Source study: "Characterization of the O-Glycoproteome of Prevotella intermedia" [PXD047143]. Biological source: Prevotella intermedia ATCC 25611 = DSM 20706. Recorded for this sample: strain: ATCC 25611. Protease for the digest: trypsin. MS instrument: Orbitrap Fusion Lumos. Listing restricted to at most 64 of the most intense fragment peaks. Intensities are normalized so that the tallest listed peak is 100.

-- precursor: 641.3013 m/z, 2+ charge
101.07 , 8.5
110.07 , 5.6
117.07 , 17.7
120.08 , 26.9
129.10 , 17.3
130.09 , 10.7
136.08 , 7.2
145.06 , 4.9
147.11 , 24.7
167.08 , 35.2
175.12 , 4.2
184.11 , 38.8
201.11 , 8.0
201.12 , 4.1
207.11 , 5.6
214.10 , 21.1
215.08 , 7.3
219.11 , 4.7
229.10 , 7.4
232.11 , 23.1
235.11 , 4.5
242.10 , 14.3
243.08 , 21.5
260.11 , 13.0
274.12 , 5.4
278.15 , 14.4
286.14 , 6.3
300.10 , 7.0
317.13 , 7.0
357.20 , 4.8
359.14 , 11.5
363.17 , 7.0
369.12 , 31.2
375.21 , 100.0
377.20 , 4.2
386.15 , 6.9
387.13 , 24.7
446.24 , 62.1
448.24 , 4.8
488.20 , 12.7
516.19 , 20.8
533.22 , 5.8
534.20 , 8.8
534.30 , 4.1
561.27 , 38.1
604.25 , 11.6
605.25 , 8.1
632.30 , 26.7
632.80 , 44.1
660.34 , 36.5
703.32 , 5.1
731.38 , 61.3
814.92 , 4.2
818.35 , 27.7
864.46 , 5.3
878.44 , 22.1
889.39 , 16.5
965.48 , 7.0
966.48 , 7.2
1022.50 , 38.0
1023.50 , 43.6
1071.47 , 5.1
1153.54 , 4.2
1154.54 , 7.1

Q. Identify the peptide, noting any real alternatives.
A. QMGSFAVDAPMK
Reliability: 0.99
Other candidates: none

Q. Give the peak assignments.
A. a1 at 101.07; int. GS-CO at 117.07; immonium F at 120.08; y1-H2O at 129.10; y1-NH3 at 130.09; int. GS at 145.06; y1 at 147.11; int. PM-CO at 201.11; int. SF-CO at 207.11; int. FA at 219.11; int. PM at 229.10; a2 at 232.11; int. SF at 235.11; b2-H2O at 242.10; b2-NH3 at 243.08; b2 at 260.11; y2 at 278.15; int. AVD at 286.14; b3-NH3 at 300.10; b3 at 317.13; y3-H2O at 357.20; int. GSFA at 363.17; y3 at 375.21; b4-H2O at 386.15; b4-NH3 at 387.13; y4 at 446.24; b5-H2O at 533.22; b5-NH3 at 534.20; y5 at 561.27; b6-H2O at 604.25; precursor-H2O^2 at 632.30; y6 at 660.34; b7-H2O at 703.32; y7 at 731.38; b8-H2O at 818.35; y8 at 878.44; b9-H2O at 889.39; y9 at 965.48; y9+i at 966.48; y10 at 1022.50; y10+i at 1023.50; y11 at 1153.54

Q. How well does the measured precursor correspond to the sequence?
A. Compared with the calculated m/z (641.3019), the error amounts to -1.0 ppm.

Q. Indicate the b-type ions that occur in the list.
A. b2 and b3.

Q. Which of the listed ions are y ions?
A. y1, y2, y3, y4, y5, y6, y7, y8, y9, y10 and y11.

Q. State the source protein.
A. Pyridoxal 5'-phosphate synthase subunit PdxT (pdxT, A0A0S3UJW0), residues 114 to 125.